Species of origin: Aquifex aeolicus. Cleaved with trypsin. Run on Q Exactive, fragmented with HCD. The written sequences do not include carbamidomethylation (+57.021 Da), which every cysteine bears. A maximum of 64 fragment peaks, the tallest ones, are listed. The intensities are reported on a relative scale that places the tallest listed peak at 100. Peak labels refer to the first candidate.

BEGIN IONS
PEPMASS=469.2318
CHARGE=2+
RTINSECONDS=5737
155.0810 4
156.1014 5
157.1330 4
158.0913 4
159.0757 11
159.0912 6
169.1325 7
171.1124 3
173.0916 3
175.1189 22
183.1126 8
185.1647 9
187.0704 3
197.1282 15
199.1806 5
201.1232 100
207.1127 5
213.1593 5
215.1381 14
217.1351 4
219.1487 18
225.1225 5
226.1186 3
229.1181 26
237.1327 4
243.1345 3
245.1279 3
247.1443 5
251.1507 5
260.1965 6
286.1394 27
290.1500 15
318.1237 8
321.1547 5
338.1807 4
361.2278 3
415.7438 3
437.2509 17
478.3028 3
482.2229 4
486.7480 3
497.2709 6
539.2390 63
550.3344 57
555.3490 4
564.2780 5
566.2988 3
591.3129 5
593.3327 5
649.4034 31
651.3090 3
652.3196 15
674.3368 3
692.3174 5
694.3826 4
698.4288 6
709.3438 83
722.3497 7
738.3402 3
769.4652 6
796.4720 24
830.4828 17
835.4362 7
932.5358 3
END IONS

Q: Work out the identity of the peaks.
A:
175.1189: y1+
482.2229: y3+
539.2390: y4+
652.3196: y5+
709.3438: y6+
229.1181: b2+
286.1394: b3+
158.0913: y1-NH3+
318.1237: y2-NH3+
692.3174: y6-NH3+
201.1232: a2+
171.1124: int. LG

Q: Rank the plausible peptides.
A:
1. DLGIGFCR (confidence 0.99)

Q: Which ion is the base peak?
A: mz=201.1232; ion=a2+; description=the first 2 residues (DL), charge 1+, minus CO

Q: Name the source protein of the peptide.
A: ATP phosphoribosyltransferase (hisG, O67543), residues 83 to 90.